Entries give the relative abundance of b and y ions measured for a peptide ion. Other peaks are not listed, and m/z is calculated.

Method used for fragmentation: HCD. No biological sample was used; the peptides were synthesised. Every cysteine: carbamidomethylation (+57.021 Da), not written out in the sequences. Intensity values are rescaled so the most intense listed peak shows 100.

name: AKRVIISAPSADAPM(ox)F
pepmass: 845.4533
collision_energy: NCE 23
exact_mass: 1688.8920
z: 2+
mz_array: [410.174, 481.212, 568.393, 640.870, 681.477, 689.396, 762.914, 768.509, 839.546, 851.360, 1009.430, 1094.668, 1209.695, 1280.732]
intensity_array: [100, 21, 8, 9, 17, 6, 34, 6, 29, 31, 9, 7, 22, 77]
annotation: ["y3", "y4", "b5", "b13²⁺", "b6", "b14²⁺", "b15²⁺", "b7", "b8", "y8", "y10", "b11", "b12", "b13"]

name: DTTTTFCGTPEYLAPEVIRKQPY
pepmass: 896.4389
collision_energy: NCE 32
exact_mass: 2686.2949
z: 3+
mz_array: [182.081, 217.082, 279.134, 318.130, 407.193, 565.322, 600.840, 691.389, 738.914, 804.473, 851.962, 902.486, 903.541, 930.996, 1011.012, 1084.546, 1129.636, 1135.070, 1185.594, 1200.674, 1313.758]
intensity_array: [5, 13, 30, 5, 3, 24, 9, 7, 8, 7, 51, 7, 10, 15, 23, 18, 100, 11, 5, 36, 13]
annotation: ["y1", "b2", "y2", "b3", "y3", "y9²⁺", "y10²⁺", "y5", "y12²⁺", "y6", "y14²⁺", "y15²⁺", "y7", "y16²⁺", "y17²⁺", "y18²⁺", "y9", "y19²⁺", "y20²⁺", "y10", "y11"]

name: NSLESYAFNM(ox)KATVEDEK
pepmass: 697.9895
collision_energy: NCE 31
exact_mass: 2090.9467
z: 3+
mz_array: [147.113, 202.082, 276.155, 315.166, 391.182, 520.225, 590.779, 619.293, 664.314, 699.832, 720.341, 781.364, 791.378, 824.880, 889.401, 919.473, 945.943, 989.459, 1066.509, 1180.551]
intensity_array: [54, 84, 65, 73, 28, 31, 8, 11, 44, 63, 32, 52, 51, 93, 100, 30, 46, 8, 9, 13]
annotation: ["y1", "b2", "y2", "b3", "y3", "y4", "y10²⁺", "y5", "y11²⁺", "y12²⁺", "y6", "y13²⁺", "y7", "y14²⁺", "y15²⁺", "y8", "y16²⁺", "y17²⁺", "y9", "y10"]

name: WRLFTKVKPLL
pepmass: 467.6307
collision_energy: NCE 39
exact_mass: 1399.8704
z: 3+
mz_array: [132.102, 228.640, 245.186, 302.174, 342.239, 343.188, 349.252, 352.698, 416.745, 456.272, 466.279, 470.334, 530.327, 569.402, 578.853, 603.340, 635.395, 697.497, 704.388, 832.483, 931.551, 1059.646]
intensity_array: [62, 2, 22, 2, 100, 82, 1, 2, 4, 50, 23, 31, 18, 10, 7, 52, 5, 6, 34, 45, 20, 12]
annotation: ["y1", "b3²⁺", "y2", "b4²⁺", "y3", "b2", "y6²⁺", "b5²⁺", "b6²⁺", "b3", "b7²⁺", "y4", "b8²⁺", "y5", "b9²⁺", "b4", "b10²⁺", "y6", "b5", "b6", "b7", "b8"]

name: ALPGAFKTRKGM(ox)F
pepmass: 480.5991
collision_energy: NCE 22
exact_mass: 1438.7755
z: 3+
mz_array: [166.086, 185.128, 282.181, 313.122, 370.143, 515.779, 551.297, 579.808, 628.334, 684.876, 755.387]
intensity_array: [1, 15, 1, 1, 1, 1, 1, 4, 100, 1, 1]
annotation: ["y1", "b2", "b3", "y2", "y3", "y8²⁺", "y9²⁺", "y10²⁺", "y11²⁺", "y12²⁺", "y6"]

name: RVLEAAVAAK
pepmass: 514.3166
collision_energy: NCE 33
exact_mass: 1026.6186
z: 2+
mz_array: [147.113, 218.150, 230.150, 289.187, 320.692, 370.227, 405.745, 498.303, 569.341, 640.378, 739.446, 810.483, 881.520]
intensity_array: [100, 42, 5, 22, 15, 7, 5, 5, 12, 64, 55, 61, 32]
annotation: ["y1", "y2", "y5²⁺", "y3", "b6²⁺", "b7²⁺", "b8²⁺", "b4", "b5", "b6", "b7", "b8", "b9"]

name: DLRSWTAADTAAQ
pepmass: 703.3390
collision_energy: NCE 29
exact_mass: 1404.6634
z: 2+
mz_array: [147.076, 218.114, 229.118, 289.151, 385.219, 390.198, 415.711, 451.230, 472.251, 505.225, 508.743, 559.267, 576.262, 594.786, 630.304, 647.299, 658.331, 748.347, 759.378, 830.416, 901.453, 1016.480, 1117.527, 1177.560, 1188.564, 1259.601]
intensity_array: [100, 69, 1, 8, 5, 5, 4, 12, 2, 2, 10, 34, 2, 5, 4, 2, 8, 1, 11, 21, 25, 36, 17, 1, 46, 53]
annotation: ["y1", "y2", "b2", "y3", "b3", "y4", "b7²⁺", "b8²⁺", "b4", "y5", "b9²⁺", "b10²⁺", "y6", "b11²⁺", "b12²⁺", "y7", "b5", "y8", "b6", "b7", "b8", "b9", "b10", "y11", "b11", "b12"]

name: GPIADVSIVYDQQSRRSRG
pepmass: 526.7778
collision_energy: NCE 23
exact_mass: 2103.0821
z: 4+
mz_array: [155.081, 268.166, 339.203, 475.274, 487.766, 488.927, 517.938, 550.961, 589.303, 612.982, 650.677, 676.345, 732.887, 776.403]
intensity_array: [18, 7, 2, 1, 3, 1, 3, 6, 23, 100, 62, 3, 2, 3]
annotation: ["b2", "b3", "b4", "y4", "y8²⁺", "y12³⁺", "y13³⁺", "y14³⁺", "y15³⁺", "y16³⁺", "y17³⁺", "y11²⁺", "y12²⁺", "y13²⁺"]

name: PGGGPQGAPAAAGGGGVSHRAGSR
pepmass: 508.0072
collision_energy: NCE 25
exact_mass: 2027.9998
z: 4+
mz_array: [175.119, 212.103, 269.124, 309.502, 328.509, 347.516, 366.177, 366.523, 385.704, 390.203, 390.210, 413.882, 435.239, 463.749, 469.911, 492.260, 493.591, 494.236, 512.598, 520.771, 549.282, 551.257, 584.800, 587.635, 620.319, 622.294, 625.649, 655.837, 704.364, 739.882, 768.393, 790.384, 861.421, 932.458]
intensity_array: [1, 1, 1, 1, 1, 2, 1, 7, 1, 15, 15, 6, 1, 2, 100, 8, 2, 6, 1, 24, 84, 20, 37, 1, 26, 34, 1, 11, 50, 1, 3, 10, 12, 1]
annotation: ["y1", "b3", "b4", "y9³⁺", "y10³⁺", "y11³⁺", "b5", "y12³⁺", "y7²⁺", "y13³⁺", "y4", "y14³⁺", "y8²⁺", "y9²⁺", "y16³⁺", "y10²⁺", "y17³⁺", "b6", "y18³⁺", "y11²⁺", "y12²⁺", "b7", "y13²⁺", "y20³⁺", "y14²⁺", "b8", "y22³⁺", "y15²⁺", "y16²⁺", "y17²⁺", "y18²⁺", "b10", "b11", "b12"]

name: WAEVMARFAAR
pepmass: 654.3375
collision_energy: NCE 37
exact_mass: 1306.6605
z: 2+
mz_array: [175.119, 246.156, 258.124, 317.193, 346.204, 387.166, 411.724, 461.258, 464.262, 486.235, 525.779, 561.298, 691.400, 822.440, 844.413, 921.509, 1050.551, 1062.519, 1121.588, 1133.556]
intensity_array: [100, 6, 51, 7, 6, 50, 6, 57, 22, 8, 12, 29, 3, 8, 6, 7, 8, 12, 8, 16]
annotation: ["y1", "y2", "b2", "y3", "y6²⁺", "b3", "y7²⁺", "y8²⁺", "y4", "b4", "y9²⁺", "y10²⁺", "y6", "y7", "b7", "y8", "y9", "b9", "y10", "b10"]

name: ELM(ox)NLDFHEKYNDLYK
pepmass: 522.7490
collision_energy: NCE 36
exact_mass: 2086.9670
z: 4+
mz_array: [147.113, 310.176, 403.868, 423.260, 452.891, 472.248, 491.233, 528.928, 538.287, 555.912, 573.250, 605.299, 652.330, 678.833, 736.346, 792.888, 815.393, 849.910, 943.488, 1072.531]
intensity_array: [100, 77, 23, 37, 42, 7, 9, 22, 26, 5, 7, 63, 32, 51, 71, 30, 42, 6, 21, 24]
annotation: ["y1", "y2", "y9³⁺", "y3", "y10³⁺", "y7²⁺", "y11³⁺", "y12³⁺", "y4", "b13³⁺", "b9²⁺", "y9²⁺", "y5", "y10²⁺", "y11²⁺", "y12²⁺", "y6", "y13²⁺", "y7", "y8"]